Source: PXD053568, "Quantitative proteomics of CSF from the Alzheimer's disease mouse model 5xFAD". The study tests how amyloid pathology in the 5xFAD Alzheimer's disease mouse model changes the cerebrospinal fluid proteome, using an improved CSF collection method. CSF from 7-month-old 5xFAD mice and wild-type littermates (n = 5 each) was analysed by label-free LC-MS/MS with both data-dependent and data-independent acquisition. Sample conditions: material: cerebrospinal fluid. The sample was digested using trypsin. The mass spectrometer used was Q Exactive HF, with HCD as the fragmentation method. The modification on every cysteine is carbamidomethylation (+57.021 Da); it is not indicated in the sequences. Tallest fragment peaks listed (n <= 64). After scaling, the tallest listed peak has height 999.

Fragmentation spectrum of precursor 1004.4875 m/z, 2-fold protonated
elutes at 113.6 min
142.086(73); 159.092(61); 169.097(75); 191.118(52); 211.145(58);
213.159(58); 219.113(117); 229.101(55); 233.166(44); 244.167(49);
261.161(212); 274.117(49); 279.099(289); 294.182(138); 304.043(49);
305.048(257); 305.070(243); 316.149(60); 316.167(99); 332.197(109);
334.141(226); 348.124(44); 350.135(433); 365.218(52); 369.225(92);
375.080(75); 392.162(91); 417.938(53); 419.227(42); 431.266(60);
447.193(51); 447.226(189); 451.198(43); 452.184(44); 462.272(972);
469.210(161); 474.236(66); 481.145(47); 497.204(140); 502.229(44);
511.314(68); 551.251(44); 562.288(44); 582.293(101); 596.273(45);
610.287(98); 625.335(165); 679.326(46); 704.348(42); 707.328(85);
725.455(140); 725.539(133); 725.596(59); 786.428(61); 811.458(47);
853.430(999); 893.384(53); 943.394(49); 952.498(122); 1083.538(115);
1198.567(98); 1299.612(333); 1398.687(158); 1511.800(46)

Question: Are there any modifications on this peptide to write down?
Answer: Yes, the peptide bears deamidation on N8.

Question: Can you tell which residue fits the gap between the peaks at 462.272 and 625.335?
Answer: They sit 163.063 apart, and that matches tyrosine (Y) (residue mass 163.063).

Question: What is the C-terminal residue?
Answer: Lysine, written K.

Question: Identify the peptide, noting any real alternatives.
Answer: YDAFLVTN(deam)MVPMYPAFK
How sure: 0.99
Not ruled out: none in contention

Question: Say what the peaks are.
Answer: 169.097 [PA internal]; 191.118 [AF-CO internal]; 213.159 [LV internal]; 219.113 [AF internal]; 229.101 [PM internal]; 233.166 [FL-CO internal]; 261.161 [FL internal]; 279.099 [b2]; 294.182 [y2]; 316.149 [VTN(deam) internal]; 316.167 [PAF internal]; 332.197 [AFL internal]; 334.141 [DAF internal]; 348.124 [TN(deam)M internal]; 350.135 [b3]; 365.218 [y3]; 392.162 [PMY internal]; 431.266 [AFLV internal]; 447.193 [VTN(deam)M internal]; 447.226 [DAFL internal]; 462.272 [y4]; 469.210 [a4]; 497.204 [b4]; 582.293 [a5]; 610.287 [b5]; 625.335 [y5]; 707.328 [PMYPAF internal]; 853.430 [y7]; 952.498 [y8]; 1083.538 [y9]; 1198.567 [y10]; 1299.612 [y11]; 1398.687 [y12]